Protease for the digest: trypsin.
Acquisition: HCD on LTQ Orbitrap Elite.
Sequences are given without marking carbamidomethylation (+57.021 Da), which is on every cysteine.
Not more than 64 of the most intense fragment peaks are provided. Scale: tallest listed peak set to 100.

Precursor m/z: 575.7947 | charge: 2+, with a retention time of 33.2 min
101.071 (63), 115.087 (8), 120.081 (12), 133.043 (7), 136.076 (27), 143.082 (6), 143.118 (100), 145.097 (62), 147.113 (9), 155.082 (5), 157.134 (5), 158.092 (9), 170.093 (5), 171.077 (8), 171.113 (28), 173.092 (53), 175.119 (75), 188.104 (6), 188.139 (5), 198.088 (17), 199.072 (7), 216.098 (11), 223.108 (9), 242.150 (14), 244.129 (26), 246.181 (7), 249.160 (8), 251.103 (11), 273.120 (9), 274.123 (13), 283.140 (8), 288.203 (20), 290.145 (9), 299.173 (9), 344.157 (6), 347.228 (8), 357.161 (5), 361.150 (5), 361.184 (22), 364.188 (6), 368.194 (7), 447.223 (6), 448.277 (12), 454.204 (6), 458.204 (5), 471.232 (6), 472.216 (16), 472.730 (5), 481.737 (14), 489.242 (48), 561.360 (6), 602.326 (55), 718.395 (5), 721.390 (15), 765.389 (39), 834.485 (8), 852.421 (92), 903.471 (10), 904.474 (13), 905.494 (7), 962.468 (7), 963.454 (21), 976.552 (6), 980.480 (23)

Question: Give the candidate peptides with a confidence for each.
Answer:
1. GLQSYIQADR (confident)

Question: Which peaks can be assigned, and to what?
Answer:
  175.119 y1
  290.145 y2
  361.184 y3
  489.242 y4
  602.326 y5
  765.389 y6
  852.421 y7
  980.480 y8
  171.113 b2
  299.173 b3
  158.092 y1-NH3
  273.120 y2-NH3
  344.157 y3-NH3
  471.232 y4-H2O
  472.216 y4-NH3
  962.468 y8-H2O
  963.454 y8-NH3
  481.737 y8-H2O++
  368.194 b4-H2O
  143.118 a2
  188.104 int QS-CO
  198.088 int QS-H2O
  216.098 int QS
  223.108 int SY-CO
  242.150 int LQ
  251.103 int SY
  364.188 int SYI
  101.071 imm Q
  136.076 imm Y

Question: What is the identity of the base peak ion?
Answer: The ion at m/z 143.118 is a2, corresponding to the first 2 residues (GL), charge 1+, minus CO.

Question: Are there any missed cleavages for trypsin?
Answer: None present.

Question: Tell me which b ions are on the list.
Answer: b2 and b3.

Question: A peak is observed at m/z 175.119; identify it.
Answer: The ion observed at m/z 175.119 is y1. It represents the last residue (R), charge 1+.